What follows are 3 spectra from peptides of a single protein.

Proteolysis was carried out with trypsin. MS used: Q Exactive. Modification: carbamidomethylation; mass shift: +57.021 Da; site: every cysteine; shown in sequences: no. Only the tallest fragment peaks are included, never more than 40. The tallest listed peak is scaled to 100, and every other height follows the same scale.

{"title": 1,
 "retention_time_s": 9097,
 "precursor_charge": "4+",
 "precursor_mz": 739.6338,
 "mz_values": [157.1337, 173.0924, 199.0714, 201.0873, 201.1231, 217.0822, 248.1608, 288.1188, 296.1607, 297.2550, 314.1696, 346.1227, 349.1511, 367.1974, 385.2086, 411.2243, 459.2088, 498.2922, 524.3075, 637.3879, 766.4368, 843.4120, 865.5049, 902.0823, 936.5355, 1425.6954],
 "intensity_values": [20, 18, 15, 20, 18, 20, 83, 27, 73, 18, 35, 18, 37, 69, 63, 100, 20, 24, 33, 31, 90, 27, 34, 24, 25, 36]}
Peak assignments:
248.1608 y2+
411.2243 y3+
524.3075 y4+
637.3879 y5+
766.4368 y6+
865.5049 y7+
936.5355 y8+
201.0873 b2+
314.1696 b3+
385.2086 b4+
498.2922 b5+
843.4120 b8+
296.1607 b3-H2O+
367.1974 b4-H2O+
173.0924 a2+
199.0714 int. SE-H2O
201.1231 int. IS
217.0822 int. SE
288.1188 int. GET
346.1227 int. SEE
349.1511 int. NSF
459.2088 int. ISEE
What it could be:
* EALAISEEIINSFLSGETDAVELLYTK [99%]

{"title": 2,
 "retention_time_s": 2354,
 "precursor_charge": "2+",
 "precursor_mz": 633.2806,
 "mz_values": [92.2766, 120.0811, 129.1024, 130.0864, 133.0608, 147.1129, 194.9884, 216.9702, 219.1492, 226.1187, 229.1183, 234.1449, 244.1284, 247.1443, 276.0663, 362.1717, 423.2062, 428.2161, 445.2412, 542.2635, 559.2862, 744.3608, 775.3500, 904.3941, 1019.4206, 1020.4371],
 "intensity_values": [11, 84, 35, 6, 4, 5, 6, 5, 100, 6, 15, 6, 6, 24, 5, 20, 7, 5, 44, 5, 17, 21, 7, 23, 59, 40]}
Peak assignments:
147.1129 y1+
234.1449 y2+
445.2412 y4+
559.2862 y5+
744.3608 y7+
904.3941 y8+
1019.4206 y9+
247.1443 b2+
362.1717 b3+
129.1024 y1-H2O+
130.0864 y1-NH3+
428.2161 y4-NH3+
219.1492 a2+
276.0663 int. DC
120.0811 imm F
What it could be:
* VFDCGQNPNSK [99%]

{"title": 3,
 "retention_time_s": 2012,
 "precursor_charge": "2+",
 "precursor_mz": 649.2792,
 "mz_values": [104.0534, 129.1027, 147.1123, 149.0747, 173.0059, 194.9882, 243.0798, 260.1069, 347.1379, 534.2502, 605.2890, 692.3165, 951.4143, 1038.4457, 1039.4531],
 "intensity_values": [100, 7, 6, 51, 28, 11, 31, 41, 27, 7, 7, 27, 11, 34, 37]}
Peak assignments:
147.1123 y1+
534.2502 y5+
605.2890 y6+
692.3165 y7+
951.4143 y9+
1038.4457 y10+
260.1069 b2+
347.1379 b3+
129.1027 y1-H2O+
243.0798 b2-NH3+
104.0534 imm M
1039.4531 y10+ isotope
What it could be:
* MQSMQSASDNAK [99%]

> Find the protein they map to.
ATP synthase gamma chain, chloroplastic (THAPSDRAFT_40156, B8C0W4, Thalassiosira pseudonana).

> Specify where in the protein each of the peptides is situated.
VFDCGQNPNSK (190-200), EALAISEEIINSFLSGETDAVELLYTK (201-227), MQSMQSASDNAK (323-334).

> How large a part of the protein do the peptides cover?
14% of the protein: 50 of 367 residues.